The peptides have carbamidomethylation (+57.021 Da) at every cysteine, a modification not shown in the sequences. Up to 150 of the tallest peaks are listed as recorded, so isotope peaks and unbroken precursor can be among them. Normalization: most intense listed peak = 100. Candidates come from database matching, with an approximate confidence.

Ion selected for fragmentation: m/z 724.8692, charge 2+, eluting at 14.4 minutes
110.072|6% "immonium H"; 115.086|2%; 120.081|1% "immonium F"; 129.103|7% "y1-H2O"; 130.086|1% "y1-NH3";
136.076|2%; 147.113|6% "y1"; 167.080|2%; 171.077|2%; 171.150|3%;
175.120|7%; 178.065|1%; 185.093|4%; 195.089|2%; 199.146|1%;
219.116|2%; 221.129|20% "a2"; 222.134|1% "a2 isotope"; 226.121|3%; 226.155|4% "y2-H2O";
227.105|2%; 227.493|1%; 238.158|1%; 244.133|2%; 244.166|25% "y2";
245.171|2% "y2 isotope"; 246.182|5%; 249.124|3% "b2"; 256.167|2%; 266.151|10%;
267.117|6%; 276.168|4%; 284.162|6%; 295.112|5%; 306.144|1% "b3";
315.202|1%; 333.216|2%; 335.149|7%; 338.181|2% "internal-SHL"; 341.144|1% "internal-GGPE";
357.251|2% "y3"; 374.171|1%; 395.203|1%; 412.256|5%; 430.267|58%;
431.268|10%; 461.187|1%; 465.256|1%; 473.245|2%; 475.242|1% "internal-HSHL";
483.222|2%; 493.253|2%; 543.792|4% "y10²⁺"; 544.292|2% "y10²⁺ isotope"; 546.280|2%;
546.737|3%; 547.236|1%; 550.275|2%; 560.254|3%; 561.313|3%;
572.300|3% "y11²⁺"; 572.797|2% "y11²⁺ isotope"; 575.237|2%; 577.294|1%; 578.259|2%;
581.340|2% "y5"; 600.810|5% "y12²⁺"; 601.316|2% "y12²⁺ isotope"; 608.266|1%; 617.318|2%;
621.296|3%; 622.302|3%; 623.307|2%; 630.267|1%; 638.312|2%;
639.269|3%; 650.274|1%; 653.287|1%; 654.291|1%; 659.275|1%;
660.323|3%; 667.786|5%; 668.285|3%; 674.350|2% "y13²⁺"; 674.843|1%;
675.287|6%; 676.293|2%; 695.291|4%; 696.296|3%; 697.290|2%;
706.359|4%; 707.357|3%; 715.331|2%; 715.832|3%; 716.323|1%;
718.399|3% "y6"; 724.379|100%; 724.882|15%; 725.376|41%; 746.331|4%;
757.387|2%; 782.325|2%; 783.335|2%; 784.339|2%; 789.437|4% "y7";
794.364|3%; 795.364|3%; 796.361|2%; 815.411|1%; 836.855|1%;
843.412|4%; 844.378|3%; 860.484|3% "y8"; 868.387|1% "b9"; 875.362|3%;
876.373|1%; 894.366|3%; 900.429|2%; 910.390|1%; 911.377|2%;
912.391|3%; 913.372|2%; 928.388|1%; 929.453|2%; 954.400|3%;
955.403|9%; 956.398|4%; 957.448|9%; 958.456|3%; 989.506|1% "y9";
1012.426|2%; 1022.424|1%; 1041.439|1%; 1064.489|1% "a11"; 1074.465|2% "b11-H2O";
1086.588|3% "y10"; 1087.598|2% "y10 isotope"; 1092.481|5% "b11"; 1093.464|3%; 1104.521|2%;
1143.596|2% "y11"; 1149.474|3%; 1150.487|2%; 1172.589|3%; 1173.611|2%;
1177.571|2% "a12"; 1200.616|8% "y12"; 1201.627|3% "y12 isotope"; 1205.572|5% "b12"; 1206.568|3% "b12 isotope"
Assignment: TFGGPEAAHSHLPK
Est. probability: 99%
Mods: none
Formula: C65H97N19O19
Error: +2.1 ppm
Explained intensity: 24%
Cleavages seen: 12 of 13
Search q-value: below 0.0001

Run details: Organism of origin: Bos taurus. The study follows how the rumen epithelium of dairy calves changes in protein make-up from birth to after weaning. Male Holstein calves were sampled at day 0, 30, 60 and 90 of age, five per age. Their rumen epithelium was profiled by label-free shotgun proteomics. Conditions of this sample: strain: Holstein; material: rumen epithelium. Proteins were proteolysed with trypsin. Which instrument and fragmentation? Q Exactive HF and HCD.